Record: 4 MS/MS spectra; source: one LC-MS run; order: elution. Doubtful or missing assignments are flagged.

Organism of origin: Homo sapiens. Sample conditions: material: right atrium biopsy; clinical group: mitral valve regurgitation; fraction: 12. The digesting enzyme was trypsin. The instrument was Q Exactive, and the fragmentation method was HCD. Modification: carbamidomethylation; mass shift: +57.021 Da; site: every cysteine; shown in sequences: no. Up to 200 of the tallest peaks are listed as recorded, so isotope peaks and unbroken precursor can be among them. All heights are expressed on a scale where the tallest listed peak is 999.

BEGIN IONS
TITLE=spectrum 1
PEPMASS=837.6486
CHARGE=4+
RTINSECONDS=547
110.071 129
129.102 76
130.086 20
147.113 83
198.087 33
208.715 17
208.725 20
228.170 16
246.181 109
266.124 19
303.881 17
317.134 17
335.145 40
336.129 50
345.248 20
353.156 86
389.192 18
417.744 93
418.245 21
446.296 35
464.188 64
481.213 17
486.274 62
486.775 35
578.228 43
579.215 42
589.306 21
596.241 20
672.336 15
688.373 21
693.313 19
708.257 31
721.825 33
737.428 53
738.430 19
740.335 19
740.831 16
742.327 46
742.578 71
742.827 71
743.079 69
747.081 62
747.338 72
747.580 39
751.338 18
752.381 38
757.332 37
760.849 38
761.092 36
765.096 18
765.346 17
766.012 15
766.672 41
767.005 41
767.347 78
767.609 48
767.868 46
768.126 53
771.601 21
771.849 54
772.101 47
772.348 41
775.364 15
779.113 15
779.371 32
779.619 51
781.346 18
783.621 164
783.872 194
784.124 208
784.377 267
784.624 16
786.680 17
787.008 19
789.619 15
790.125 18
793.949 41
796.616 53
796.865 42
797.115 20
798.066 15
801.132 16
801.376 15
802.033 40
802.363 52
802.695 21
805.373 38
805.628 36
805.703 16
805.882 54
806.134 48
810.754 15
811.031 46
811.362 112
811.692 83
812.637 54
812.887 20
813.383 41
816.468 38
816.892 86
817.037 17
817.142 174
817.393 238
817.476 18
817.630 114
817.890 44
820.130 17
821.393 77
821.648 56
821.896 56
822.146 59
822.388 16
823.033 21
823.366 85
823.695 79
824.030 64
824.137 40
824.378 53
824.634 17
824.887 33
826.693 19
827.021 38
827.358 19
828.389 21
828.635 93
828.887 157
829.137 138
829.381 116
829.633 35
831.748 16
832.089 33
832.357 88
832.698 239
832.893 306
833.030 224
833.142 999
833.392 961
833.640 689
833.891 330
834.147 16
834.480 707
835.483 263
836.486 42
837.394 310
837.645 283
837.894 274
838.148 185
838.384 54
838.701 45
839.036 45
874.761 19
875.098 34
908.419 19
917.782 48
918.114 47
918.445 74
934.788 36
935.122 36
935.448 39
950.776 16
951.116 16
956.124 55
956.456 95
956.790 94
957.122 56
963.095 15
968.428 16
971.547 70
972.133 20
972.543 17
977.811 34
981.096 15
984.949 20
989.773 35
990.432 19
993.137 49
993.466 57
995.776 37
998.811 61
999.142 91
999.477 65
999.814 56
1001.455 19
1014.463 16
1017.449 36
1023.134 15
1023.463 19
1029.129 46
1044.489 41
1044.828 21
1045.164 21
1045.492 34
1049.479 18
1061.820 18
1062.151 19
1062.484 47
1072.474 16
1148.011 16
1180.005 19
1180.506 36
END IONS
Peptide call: QSHQDEETGHGQRGSIKEM[+15.9949]SHHPPGHTVVK at M+1, probability 85%
Modifications: oxidation on M19
Molecular formula: C138H216N48O48S
Calculated mass: 3345.5657 Da
Explained intensity: 61%
Assignments:
147.113 → y1
246.181 → y2
345.248 → y3
446.296 → y4
737.428 → y7
834.480 → y8
417.744 → y8^2
971.547 → y9
486.274 → y9^2
798.066 → y22^3
831.748 → y23^3
874.761 → y24^3
917.782 → y25^3
956.124 → y26^3
998.811 → y27^3
1044.489 → y28^3
783.621 → y28^4
353.156 → b3
481.213 → b4
596.241 → b5
1001.455 → b27^3
129.102 → y1-18
130.086 → y1-17
228.170 → y2-18
816.468 → y8-18
198.087 → b2-18
335.145 → b3-18
336.129 → b3-17
464.188 → b4-17
578.228 → b5-18
579.215 → b5-17
708.257 → b6-17
1180.005 → b21-17^2
821.393 → parent-64^4
832.893 → parent-18^4
833.142 → parent-17^4
837.394 → parent^4
389.192 → int HPPG
589.306 → int PPGHTV
110.071 → immonium H
418.245 → y8^2+i
486.775 → y9^2+i
738.430 → y7+i
783.872 → y28^4+i
784.124 → y28^4+2i
784.377 → y28^4+3i
821.648 → parent-64^4+i
821.896 → parent-64^4+2i
822.146 → parent-64^4+3i
832.089 → y23^3+i
833.392 → parent-17^4+i
833.640 → parent-17^4+2i
833.891 → parent-17^4+3i
835.483 → y8+i
836.486 → y8+2i
837.645 → parent^4+i
837.894 → parent^4+2i
838.148 → parent^4+3i
875.098 → y24^3+i
918.114 → y25^3+i
918.445 → y25^3+2i
956.456 → y26^3+i
956.790 → y26^3+2i
957.122 → y26^3+3i
972.543 → y9+i
999.142 → y27^3+i
999.477 → y27^3+2i
999.814 → y27^3+3i
1044.828 → y28^3+i
1045.164 → y28^3+2i
1045.492 → y28^3+3i
1180.506 → b21-17^2+i

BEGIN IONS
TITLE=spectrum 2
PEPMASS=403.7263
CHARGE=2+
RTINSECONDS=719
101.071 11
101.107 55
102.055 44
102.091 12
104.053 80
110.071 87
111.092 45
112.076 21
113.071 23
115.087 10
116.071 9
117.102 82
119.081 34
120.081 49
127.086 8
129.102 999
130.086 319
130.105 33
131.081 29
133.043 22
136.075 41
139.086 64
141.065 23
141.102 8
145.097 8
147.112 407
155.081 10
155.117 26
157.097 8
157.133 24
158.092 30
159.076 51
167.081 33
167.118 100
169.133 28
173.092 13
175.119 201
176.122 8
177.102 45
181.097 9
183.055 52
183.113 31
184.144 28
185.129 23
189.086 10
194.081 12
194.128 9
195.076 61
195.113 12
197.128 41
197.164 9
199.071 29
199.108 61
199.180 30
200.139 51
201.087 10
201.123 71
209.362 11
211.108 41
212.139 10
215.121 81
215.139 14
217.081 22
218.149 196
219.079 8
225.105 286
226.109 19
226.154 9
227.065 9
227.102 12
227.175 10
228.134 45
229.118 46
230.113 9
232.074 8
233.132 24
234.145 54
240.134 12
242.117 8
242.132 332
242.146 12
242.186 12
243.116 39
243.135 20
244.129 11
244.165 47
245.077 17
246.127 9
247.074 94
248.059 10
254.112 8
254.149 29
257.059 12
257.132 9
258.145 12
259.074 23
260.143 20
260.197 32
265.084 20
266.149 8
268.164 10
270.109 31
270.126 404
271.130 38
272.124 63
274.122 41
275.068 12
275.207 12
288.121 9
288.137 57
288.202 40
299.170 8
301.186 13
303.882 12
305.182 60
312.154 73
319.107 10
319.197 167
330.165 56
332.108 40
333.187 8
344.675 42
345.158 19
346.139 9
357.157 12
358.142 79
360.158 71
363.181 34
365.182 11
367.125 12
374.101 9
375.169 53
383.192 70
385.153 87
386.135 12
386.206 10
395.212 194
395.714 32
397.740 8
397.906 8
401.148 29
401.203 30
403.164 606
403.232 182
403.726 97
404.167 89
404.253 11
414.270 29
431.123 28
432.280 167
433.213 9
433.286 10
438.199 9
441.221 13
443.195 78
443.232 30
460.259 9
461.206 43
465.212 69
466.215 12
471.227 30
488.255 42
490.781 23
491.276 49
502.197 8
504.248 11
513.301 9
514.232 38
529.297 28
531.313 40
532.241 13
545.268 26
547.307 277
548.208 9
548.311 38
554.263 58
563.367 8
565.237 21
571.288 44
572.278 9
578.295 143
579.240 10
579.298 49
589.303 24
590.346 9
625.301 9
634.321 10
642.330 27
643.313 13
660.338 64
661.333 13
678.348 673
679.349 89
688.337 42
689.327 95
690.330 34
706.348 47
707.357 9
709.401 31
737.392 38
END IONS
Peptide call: KMDLTAK, probability 99%
Modifications: none
Molecular formula: C34H63N9O11S
Calculated mass: 805.4368 Da
Explained intensity: 46%
Assignments:
147.112 → y1
218.149 → y2
319.197 → y3
432.280 → y4
547.307 → y5
678.348 → y6
260.143 → b2
375.169 → b3
488.255 → b4
589.303 → b5
660.338 → b6
129.102 → y1-18
130.086 → y1-17
200.139 → y2-18
201.123 → y2-17
301.186 → y3-18
414.270 → y4-18
529.297 → y5-18
242.132 → b2-18
243.116 → b2-17
357.157 → b3-18
358.142 → b3-17
471.227 → b4-17
571.288 → b5-18
572.278 → b5-17
642.330 → b6-18
643.313 → b6-17
101.107 → a1
460.259 → a4
395.212 → parent-17^2
403.726 → parent^2
312.154 → int DLT-18
330.165 → int DLT
360.158 → int MDL
401.203 → int DLTA
461.206 → int MDLT
104.053 → immonium M
130.105 → y1-18+i
395.714 → parent-17^2+i
433.286 → y4+i
548.311 → y5+i
679.349 → y6+i

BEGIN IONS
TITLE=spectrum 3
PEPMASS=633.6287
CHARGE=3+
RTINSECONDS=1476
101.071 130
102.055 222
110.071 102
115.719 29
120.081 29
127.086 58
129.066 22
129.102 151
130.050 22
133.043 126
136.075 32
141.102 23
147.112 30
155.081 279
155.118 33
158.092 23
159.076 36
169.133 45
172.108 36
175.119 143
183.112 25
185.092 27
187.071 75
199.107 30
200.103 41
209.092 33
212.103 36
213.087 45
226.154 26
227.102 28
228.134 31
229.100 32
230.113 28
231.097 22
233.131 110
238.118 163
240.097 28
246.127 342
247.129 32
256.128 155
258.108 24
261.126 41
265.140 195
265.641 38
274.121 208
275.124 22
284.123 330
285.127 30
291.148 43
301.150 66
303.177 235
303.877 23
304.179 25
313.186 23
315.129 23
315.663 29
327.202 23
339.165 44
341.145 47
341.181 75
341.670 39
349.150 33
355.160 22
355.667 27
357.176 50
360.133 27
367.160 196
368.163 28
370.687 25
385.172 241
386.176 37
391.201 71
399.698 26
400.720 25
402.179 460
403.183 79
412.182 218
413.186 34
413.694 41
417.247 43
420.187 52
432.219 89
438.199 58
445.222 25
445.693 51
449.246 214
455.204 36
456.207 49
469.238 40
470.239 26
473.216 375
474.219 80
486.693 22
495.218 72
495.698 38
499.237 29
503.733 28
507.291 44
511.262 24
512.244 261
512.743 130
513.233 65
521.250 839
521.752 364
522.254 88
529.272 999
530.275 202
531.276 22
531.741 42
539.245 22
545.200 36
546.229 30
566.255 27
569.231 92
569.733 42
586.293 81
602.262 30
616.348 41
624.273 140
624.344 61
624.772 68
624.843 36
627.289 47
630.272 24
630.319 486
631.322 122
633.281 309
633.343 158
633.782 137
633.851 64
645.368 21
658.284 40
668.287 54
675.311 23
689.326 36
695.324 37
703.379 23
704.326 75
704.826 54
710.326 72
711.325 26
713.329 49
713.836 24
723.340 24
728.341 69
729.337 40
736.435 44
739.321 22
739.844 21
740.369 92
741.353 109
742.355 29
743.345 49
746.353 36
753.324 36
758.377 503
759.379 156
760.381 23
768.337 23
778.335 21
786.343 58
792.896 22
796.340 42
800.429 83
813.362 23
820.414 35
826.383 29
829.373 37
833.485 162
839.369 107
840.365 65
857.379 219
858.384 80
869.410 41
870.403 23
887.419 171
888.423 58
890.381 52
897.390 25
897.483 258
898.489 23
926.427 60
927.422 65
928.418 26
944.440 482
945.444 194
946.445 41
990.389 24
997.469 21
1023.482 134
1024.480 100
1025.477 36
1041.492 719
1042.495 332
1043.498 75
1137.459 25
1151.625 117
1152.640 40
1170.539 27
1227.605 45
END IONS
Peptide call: CLQAPGTEPGEQTPEGAR at M+1, probability 99%
Modifications: only the fixed ones
Molecular formula: C77H124N24O30S
Calculated mass: 1896.8636 Da
Explained intensity: 69%
Assignments:
175.119 → y1
303.177 → y3
432.219 → y4
529.272 → y5
265.140 → y5^2
630.319 → y6
315.663 → y6^2
758.377 → y7
887.419 → y8
944.440 → y9
1041.492 → y10
521.250 → y10^2
1170.539 → y11
713.329 → y14^2
274.121 → b2
402.179 → b3
473.216 → b4
627.289 → b6
728.341 → b7
857.379 → b8
158.092 → y1-17
511.262 → y5-18
512.244 → y5-17
740.369 → y7-18
741.353 → y7-17
370.687 → y7-18^2
926.427 → y9-18
927.422 → y9-17
1023.482 → y10-18
704.326 → y14-18^2
739.844 → y15-18^2
455.204 → b4-18
710.326 → b7-18
839.369 → b8-18
133.043 → a1
246.127 → a2
445.222 → a4
127.086 → int PG-28
129.066 → int GA
155.081 → int PG
159.076 → int GT
172.108 → int QA-28
187.071 → int GE
199.107 → int TP
200.103 → int QA
209.092 → int EP-18
212.103 → int QT-18
213.087 → int TE-18
227.102 → int EP
230.113 → int QT
231.097 → int TE
238.118 → int PGT-18
240.097 → int EQ-18
256.128 → int PGT
258.108 → int EQ
284.123 → int EPG
313.186 → int LQA
315.129 → int GEQ
355.160 → int PEGA
385.172 → int PGTE
412.182 → int PGEQ
456.207 → int EQTP
539.245 → int PGTEPG
101.071 → immonium Q
102.055 → immonium E
247.129 → a2+i
265.641 → y5^2+i
275.124 → b2+i
285.127 → int EPG+i
304.179 → y3+i
386.176 → int PGTE+i
403.183 → b3+i
413.186 → int PGEQ+i
474.219 → b4+i
521.752 → y10^2+i
522.254 → y10^2+2i
530.275 → y5+i
531.276 → y5+2i
631.322 → y6+i
704.826 → y14-18^2+i
711.325 → b7-18+i
713.836 → y14^2+i
729.337 → b7+i
742.355 → y7-17+i
759.379 → y7+i
760.381 → y7+2i
840.365 → b8-18+i
858.384 → b8+i
888.423 → y8+i
928.418 → y9-17+i
945.444 → y9+i
946.445 → y9+2i
1024.480 → y10-18+i
1025.477 → y10-18+2i
1042.495 → y10+i
1043.498 → y10+2i

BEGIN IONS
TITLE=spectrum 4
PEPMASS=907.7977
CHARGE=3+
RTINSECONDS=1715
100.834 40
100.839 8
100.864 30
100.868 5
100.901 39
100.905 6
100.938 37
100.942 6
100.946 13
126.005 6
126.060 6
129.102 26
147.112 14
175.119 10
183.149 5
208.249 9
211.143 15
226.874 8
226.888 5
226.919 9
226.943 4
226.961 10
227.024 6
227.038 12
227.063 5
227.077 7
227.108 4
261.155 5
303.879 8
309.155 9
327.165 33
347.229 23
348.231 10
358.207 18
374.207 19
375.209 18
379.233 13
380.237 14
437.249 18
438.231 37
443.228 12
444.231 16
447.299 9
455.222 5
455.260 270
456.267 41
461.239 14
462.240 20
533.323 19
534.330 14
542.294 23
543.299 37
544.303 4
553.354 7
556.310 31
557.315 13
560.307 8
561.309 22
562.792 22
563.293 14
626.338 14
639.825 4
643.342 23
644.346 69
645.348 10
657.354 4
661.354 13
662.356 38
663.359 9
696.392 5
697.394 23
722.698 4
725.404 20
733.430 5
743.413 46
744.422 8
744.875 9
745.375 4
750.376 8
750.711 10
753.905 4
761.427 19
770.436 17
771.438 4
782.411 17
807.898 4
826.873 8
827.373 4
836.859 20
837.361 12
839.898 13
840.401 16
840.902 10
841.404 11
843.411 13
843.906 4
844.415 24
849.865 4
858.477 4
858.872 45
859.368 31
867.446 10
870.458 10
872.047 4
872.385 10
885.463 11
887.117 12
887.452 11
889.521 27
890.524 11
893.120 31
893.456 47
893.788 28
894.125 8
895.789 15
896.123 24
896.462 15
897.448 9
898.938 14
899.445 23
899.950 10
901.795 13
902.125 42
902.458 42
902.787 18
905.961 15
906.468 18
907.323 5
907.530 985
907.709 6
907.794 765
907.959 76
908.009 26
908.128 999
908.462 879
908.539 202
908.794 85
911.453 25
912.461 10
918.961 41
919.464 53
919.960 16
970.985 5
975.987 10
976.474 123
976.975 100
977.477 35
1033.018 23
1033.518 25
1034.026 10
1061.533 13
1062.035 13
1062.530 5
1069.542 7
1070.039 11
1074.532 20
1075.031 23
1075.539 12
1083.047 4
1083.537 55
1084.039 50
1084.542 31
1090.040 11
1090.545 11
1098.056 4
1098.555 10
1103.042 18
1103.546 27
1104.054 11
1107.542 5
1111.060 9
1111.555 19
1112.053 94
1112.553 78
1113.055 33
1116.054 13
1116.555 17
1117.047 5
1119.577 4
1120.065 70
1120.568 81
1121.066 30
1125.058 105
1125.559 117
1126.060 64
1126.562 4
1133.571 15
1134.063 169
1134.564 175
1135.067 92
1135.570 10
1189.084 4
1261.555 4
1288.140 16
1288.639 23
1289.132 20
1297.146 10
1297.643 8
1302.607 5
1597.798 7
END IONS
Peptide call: SAGIARPEEGRPVVSGTGN[+0.9840]DITTPPNK, probability 75%
Assignments:
147.112 → y1
261.155 → y2
358.207 → y3
455.260 → y4
657.354 → y6
770.436 → y7
885.463 → y8
1302.607 → y13
1597.798 → y16
905.961 → y18^2
782.411 → b8
911.453 → b9
562.792 → b11^2
753.905 → b15^2
918.961 → b19^2
976.474 → b20^2
1033.018 → b21^2
1083.537 → b22^2
1134.063 → b23^2
1288.140 → b26^2
129.102 → y1-18
437.249 → y4-18
438.231 → y4-17
867.446 → y8-18
897.448 → y18-17^2
1107.542 → b11-17
1074.532 → b22-18^2
1125.058 → b23-18^2
901.795 → parent-18^3
902.125 → parent-17^3
907.794 → parent^3
309.155 → int PPN
456.267 → y4+i
563.293 → b11^2+i
771.438 → y7+i
902.458 → parent-17^3+i
902.787 → parent-17^3+2i
906.468 → y18^2+i
908.128 → parent^3+i
908.462 → parent^3+2i
908.794 → parent^3+3i
912.461 → b9+i
919.464 → b19^2+i
919.960 → b19^2+2i
976.975 → b20^2+i
977.477 → b20^2+2i
1033.518 → b21^2+i
1034.026 → b21^2+2i
1075.031 → b22-18^2+i
1075.539 → b22-18^2+2i
1084.039 → b22^2+i
1084.542 → b22^2+2i
1125.559 → b23-18^2+i
1126.060 → b23-18^2+2i
1126.562 → b23-18^2+3i
1134.564 → b23^2+i
1135.067 → b23^2+2i
1135.570 → b23^2+3i
1288.639 → b26^2+i
1289.132 → b26^2+2i